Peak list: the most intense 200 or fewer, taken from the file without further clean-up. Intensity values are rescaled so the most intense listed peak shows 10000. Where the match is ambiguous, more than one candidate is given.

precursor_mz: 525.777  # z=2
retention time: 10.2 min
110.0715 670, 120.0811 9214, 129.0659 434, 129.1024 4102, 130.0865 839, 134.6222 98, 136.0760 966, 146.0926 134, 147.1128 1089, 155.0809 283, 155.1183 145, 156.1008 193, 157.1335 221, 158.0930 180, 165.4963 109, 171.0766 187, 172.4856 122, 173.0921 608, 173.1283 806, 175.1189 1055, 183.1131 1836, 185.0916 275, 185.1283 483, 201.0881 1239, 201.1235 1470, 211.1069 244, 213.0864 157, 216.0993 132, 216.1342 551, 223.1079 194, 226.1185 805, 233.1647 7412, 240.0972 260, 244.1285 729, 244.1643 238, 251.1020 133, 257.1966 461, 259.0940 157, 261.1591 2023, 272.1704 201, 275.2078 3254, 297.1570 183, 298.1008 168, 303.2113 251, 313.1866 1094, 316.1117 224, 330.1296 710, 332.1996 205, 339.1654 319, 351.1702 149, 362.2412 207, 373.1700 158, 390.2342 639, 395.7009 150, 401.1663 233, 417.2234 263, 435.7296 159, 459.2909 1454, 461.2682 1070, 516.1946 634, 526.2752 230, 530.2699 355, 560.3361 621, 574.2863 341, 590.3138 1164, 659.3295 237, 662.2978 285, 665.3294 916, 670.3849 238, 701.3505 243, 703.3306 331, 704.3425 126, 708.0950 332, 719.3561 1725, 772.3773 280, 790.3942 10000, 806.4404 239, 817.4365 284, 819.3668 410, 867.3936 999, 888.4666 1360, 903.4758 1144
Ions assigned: 790.3942 -> y7, 120.0811 -> immonium F, 233.1647 -> a2, 129.1024 -> y1-H2O, 275.2078 -> y2, 261.1591 -> b2, 719.3561 -> y6, 201.0881 -> internal AE, 590.3138 -> y5, 903.4758 -> y8, 147.1128 -> y1, 461.2682 -> y4, 130.0865 -> y1-NH3, 244.1285 -> internal DK, 330.1296 -> internal AEE, 390.2342 -> y3, 173.0921 -> internal AE-CO, 216.1342 -> internal DK-CO, 185.1283 -> internal LA, 257.1966 -> y2-H2O, 772.3773 -> y7-H2O, 701.3505 -> y6-H2O, 401.1663 -> internal AEEA, 316.1117 -> internal EAD, 157.1335 -> internal LA-CO, 332.1996 -> b3, 298.1008 -> internal EAD-H2O, 259.0940 -> internal EE, 395.7009 -> y7^2+
Proposed peptide: FLAEEADKK - 99%
Mods: none
Matched intensity: 68%
Bonds covered: 8 of 8
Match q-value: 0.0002
Protein match: Uncharacterized protein LOC408583 isoform X1 (LOC408583, A0A7M7MWK0)
Residues: 351-359
Species: Apis mellifera
Neutral mass: 1049.539 Da
Looks chimeric with: EVQQSLAEQTPSKK/3 at m/z 524.95, with 362.2412 -> y3, 459.2909 -> y4, 560.3361 -> y5, 817.4365 -> y7

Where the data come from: The sample derives from Apis mellifera. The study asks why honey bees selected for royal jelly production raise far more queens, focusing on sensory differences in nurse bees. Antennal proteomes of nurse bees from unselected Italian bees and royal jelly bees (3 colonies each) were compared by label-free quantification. Proteolysis: trypsin. Note that the instrument was Q Exactive.